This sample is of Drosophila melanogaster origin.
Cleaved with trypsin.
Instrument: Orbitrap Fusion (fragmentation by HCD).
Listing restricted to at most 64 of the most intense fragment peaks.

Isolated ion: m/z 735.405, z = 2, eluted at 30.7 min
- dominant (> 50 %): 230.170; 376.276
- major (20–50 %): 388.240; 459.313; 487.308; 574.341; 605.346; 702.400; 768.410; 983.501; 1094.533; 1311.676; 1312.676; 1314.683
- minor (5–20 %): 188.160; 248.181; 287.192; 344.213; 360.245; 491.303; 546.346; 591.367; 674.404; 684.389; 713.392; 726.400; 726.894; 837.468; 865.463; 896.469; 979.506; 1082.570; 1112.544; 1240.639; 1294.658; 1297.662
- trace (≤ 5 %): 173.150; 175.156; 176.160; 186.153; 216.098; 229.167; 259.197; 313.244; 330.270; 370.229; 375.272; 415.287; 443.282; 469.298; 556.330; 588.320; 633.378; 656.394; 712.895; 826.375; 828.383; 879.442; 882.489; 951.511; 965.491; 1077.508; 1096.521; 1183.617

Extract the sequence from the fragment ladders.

Precursor record: m/z 735.405 | charge 2+ | neutral mass 1468.795 Da.

y series, read from the C-terminus, beginning at water plus a proton (19.018):
y1 376.276: +357.258 = K(+229.16)
y2 491.303: +115.027 = D
y3 605.346: +114.043 = N
y4 768.410: +163.064 = Y
y5 896.469: +128.059 = Q
y6 983.501: +87.032 = S
y7 1082.570: +99.069 = V
y8 1183.617: +101.047 = T
Intact peptide (MH+) less the final y ion: 286.19 = G with the terminal +229.16

The b series is read from the N-terminus and starts from a proton (1.007):
b1 287.192: +286.185 = G with the terminal +229.16
b2 388.240: +101.048 = T
b3 487.308: +99.068 = V
b4 574.341: +87.033 = S
b5 702.400: +128.059 = Q
b6 865.463: +163.063 = Y
b7 979.506: +114.043 = N
b8 1094.533: +115.027 = D
Spacing between the final b ion and MH+ minus water: 357.26 = K(+229.16)

(tmt)-GTVSQYNDK(tmt), calculated mass 1468.793 Da, is the peptide that was matched.

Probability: 99%
Annotation: 230.170 whole tag; 376.276 y1; 388.240 b2; 1094.533 b8; 702.400 b5; 487.308 b3; 983.501 y6; 574.341 b4; 768.410 y4; 605.346 y3; 459.313 a3; 865.463 b6; 360.245 a2; 287.192 b1; 491.303 y2; 674.404 a5; 726.894 parent-NH3++; 979.506 b7; 726.400 parent-H2O++; 837.468 a6; 896.469 y5; 1082.570 y7; 684.389 b5-H2O; 546.346 a4; 259.197 a1; 879.442 y5-NH3; 1183.617 y8; 556.330 b4-H2O; 1077.508 b8-NH3; 469.298 b3-H2O; 588.320 y3-NH3; 370.229 b2-H2O; 216.098 SQ internal; 951.511 a7; 965.491 y6-H2O